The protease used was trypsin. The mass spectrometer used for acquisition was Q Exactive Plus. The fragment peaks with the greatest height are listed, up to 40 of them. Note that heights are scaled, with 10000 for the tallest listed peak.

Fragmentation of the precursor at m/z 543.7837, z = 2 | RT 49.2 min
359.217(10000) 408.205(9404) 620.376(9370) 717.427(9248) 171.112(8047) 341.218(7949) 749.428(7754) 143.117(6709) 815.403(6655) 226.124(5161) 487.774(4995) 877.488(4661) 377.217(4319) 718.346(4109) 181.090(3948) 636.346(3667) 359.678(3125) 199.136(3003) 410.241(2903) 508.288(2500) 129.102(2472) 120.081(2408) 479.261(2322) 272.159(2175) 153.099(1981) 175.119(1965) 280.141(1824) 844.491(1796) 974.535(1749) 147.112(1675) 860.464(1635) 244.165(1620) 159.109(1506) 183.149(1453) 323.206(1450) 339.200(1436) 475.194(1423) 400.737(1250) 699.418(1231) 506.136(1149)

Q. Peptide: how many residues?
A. Its length is 10 residues.

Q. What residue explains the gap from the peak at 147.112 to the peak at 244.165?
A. A gap of 97.053 fits proline (P), residue mass 97.053.

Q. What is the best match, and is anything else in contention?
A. GLTPPLS[Phospho]PPK (99%)

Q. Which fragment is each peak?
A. y1-H2O at 129.102; a2 at 143.117; y1 at 147.112; b2-H2O at 153.099; b2 at 171.112; y2 at 244.165; b3 at 272.159; y3-H2O at 323.206; y3 at 341.218; y7-H3PO4^2 at 359.217; y6^2 at 359.678; y7^2 at 408.205; y4-H3PO4 at 410.241; internal-PPLS[Phospho] at 475.194; y6-H3PO4 at 620.376; y7-H3PO4 at 717.427; y6 at 718.346; y7 at 815.403

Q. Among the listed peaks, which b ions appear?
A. b2 and b3.

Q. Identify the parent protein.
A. Proline-rich protein 12 (PRR12, Q9ULL5), residues 1302 to 1311.